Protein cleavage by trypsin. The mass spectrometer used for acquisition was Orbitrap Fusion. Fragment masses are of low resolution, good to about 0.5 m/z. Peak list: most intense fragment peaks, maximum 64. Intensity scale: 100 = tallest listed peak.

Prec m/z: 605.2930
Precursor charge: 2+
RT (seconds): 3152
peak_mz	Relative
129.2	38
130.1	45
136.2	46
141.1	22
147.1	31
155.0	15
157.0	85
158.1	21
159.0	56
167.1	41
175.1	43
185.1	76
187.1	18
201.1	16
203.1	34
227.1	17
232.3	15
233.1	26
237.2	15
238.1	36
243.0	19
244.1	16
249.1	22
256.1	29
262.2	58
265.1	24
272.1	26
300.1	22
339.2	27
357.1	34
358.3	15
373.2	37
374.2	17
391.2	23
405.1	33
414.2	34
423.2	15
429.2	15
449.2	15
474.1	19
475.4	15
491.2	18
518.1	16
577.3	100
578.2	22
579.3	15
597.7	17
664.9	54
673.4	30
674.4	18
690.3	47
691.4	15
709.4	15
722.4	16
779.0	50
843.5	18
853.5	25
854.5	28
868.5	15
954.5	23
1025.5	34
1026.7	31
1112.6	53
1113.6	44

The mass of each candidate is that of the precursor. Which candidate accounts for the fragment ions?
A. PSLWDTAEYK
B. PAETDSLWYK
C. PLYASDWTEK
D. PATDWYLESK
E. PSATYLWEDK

(E)

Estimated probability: 99%
Assigned peaks: 147.1 y1 | 262.2 y2 | 391.2 y3 | 577.3 y4 | 690.3 y5 | 853.5 y6 | 954.5 y7 | 1025.5 y8 | 1112.6 y9 | 185.1 b2 | 256.1 b3 | 357.1 b4 | 129.2 y1-H2O | 673.4 y5-NH3 | 167.1 b2-H2O | 238.1 b3-H2O | 339.2 b4-H2O | 157.0 a2 | 136.2 immonium Y | 159.0 immonium W | 578.2 y4 M+1 | 691.4 y5 M+1 | 1113.6 y9 M+1